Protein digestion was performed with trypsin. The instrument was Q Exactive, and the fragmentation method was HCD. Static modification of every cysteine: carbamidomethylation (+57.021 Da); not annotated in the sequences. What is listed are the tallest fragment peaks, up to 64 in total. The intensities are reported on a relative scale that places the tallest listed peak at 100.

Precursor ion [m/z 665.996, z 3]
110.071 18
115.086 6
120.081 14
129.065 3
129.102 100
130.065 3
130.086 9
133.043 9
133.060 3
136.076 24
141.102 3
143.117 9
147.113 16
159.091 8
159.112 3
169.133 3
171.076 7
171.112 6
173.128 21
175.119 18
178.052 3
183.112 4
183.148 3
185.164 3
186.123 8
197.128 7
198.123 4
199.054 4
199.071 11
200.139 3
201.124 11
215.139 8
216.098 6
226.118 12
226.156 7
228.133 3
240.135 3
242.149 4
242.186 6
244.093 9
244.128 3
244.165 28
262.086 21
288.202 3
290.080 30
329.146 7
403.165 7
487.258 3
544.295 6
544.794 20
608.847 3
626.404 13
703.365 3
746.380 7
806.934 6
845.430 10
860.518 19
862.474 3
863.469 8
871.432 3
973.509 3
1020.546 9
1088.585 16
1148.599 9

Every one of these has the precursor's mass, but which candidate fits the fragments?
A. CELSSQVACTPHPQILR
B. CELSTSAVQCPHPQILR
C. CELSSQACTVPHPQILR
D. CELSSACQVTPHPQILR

B, namely CELSTSAVQCPHPQILR. Matched ions (b and y): 6 for A, 9 for B, 6 for C and 6 for D.

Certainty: 99%
Peak identities:
175.119 → y1 +R
288.202 → y2 +L
626.404 → y5 +PQI
860.518 → y7 +PH
1020.546 → y8 +C
1148.599 → y9 +Q
703.365 → y12²⁺ +SAV
290.080 → b2 +CE
403.165 → b3 +L
845.430 → y15-NH3²⁺
133.043 → a1
262.086 → a2
110.071 → imm. H